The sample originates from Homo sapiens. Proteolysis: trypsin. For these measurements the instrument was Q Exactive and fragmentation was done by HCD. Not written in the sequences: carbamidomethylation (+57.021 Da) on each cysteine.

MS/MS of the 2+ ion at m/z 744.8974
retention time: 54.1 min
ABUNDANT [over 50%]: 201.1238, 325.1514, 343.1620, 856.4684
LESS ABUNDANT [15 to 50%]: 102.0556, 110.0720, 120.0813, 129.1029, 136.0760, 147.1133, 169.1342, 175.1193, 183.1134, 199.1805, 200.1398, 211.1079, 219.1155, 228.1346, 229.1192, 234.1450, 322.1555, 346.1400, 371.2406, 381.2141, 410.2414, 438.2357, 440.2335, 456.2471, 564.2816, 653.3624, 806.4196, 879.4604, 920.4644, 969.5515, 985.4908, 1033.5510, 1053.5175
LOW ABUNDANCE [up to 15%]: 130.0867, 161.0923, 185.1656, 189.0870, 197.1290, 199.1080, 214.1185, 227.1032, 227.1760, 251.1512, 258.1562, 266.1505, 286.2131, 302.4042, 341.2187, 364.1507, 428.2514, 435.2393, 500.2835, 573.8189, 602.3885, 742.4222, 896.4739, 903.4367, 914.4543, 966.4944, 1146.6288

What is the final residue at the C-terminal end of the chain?
The residue is arginine (R).

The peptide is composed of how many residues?
Peptide length = 11 residues.

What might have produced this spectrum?
EVNLLNK[GG]EIM[Oxidation]R
ID confidence: 99%

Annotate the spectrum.
102.0556,a1
175.1193,y1
199.1805,internal LL-CO
200.1398,internal NL-CO
201.1238,a2
211.1079,b2-H2O
214.1185,internal VN
227.1760,internal LL
228.1346,internal NL
229.1192,b2
258.1562,y2-CH4SO
322.1555,y2
325.1514,b3-H2O
341.2187,internal NLL
343.1620,b3
371.2406,y3-CH4SO
428.2514,a4
435.2393,y3
438.2357,b4-H2O
456.2471,b4
500.2835,y4-CH4SO
564.2816,y4
573.8189,y8^2
742.4222,y5-CH4SO
806.4196,y5
856.4684,y6-CH4SO
903.4367,y6-NH3
920.4644,y6
969.5515,y7-CH4SO
1033.5510,y7
1146.6288,y8

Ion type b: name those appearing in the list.
b2, b3 and b4.

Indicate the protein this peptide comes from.
Kinetochore-associated protein 1 (KNTC1, P50748), residues 853 to 863.

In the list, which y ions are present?
y1, y2, y3, y4, y5, y6, y7 and y8.

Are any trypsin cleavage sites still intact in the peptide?
No site was missed.